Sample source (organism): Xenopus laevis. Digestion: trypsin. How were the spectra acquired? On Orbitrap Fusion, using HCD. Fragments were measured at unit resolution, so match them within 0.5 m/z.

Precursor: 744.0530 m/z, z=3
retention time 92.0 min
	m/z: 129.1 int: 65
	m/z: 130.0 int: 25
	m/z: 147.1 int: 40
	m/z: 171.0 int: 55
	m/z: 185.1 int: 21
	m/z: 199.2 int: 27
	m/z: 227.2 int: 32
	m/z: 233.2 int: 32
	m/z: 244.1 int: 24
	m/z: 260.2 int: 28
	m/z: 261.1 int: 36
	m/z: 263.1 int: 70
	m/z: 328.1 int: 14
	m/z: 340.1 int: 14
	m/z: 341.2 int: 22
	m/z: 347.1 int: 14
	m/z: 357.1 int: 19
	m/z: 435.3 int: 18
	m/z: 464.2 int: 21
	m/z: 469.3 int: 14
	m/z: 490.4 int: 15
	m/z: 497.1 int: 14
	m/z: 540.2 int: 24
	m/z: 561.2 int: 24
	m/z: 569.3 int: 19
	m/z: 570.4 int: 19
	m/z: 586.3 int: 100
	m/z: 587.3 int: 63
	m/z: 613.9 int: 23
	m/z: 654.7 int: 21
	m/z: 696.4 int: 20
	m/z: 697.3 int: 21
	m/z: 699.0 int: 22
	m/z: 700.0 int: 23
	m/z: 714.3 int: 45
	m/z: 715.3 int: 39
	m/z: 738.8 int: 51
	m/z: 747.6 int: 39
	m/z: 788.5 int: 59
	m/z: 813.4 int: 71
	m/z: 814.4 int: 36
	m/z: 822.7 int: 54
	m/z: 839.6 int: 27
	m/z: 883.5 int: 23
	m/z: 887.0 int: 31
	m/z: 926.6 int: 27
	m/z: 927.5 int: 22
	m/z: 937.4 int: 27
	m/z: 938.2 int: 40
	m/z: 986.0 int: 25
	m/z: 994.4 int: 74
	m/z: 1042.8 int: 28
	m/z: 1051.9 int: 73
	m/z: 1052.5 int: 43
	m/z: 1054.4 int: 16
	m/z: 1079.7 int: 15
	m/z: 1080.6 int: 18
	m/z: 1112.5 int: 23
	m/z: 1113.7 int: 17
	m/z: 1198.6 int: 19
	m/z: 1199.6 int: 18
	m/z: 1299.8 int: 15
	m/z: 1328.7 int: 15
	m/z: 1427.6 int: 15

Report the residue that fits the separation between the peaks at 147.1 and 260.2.
The interval measures 113.1 and matches leucine or isoleucine (L/I), residue mass 113.1.

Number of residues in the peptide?
It contains 19 residues.

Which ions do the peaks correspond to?
y1 at 147.1, y2 at 260.2, y4 at 464.2, y14 2+ at 822.7, y15 2+ at 887.0, y16 2+ at 937.4, y17 2+ at 994.4, y18 2+ at 1051.9, b2 at 244.1, b3 at 357.1, b17 2+ at 986.0, y1-H2O at 129.1, b2-NH3 at 227.2, b3-NH3 at 340.1, b5-H2O at 569.3, b16-H2O 2+ at 926.6, b18 2+ or y18-H2O 2+ at 1042.8

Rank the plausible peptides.
1) KDLTEYLSRFGEVLDCTIK [0.99]

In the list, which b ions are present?
b2, b3 and b17.